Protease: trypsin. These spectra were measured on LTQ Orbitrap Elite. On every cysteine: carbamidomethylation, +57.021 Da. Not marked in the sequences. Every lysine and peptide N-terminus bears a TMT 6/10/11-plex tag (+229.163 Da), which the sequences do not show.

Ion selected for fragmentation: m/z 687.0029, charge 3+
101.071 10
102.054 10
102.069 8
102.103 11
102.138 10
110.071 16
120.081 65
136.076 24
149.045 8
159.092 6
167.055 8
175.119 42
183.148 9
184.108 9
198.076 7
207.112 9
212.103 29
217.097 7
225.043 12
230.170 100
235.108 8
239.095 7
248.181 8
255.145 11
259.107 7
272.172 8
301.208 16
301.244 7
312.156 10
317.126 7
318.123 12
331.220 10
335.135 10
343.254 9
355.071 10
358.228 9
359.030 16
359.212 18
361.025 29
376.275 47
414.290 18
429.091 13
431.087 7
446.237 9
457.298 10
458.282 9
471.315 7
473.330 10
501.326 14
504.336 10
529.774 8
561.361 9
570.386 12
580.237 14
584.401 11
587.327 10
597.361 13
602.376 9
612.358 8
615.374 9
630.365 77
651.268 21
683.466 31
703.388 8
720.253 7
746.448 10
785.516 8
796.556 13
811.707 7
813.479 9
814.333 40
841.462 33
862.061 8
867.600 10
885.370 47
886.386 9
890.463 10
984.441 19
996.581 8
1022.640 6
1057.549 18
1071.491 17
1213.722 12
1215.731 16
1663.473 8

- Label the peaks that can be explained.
  102.054 E immonium
120.081 F immonium
136.076 Y immonium
175.119 y1
230.170 intact tag
301.208 b1
317.126 internal-ANM
318.123 y2-NH3
414.290 b2
473.330 a3
501.326 b3
580.237 y4
612.358 b4-H2O
630.365 b4
651.268 y5
814.333 y6
841.462 b6
885.370 y7
984.441 y8
1057.549 b8-H2O

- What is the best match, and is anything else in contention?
  AISEPNFSVAYANMCR, very high

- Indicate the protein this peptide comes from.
  Eukaryotic translation initiation factor 4 gamma 1 (Eif4g1, D3ZU13), residues 808 to 823 (shared; other genes: 2).

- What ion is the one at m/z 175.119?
  You are looking at y1 at m/z 175.119, which corresponds to the last residue (R), charge 1+.

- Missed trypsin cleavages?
  No.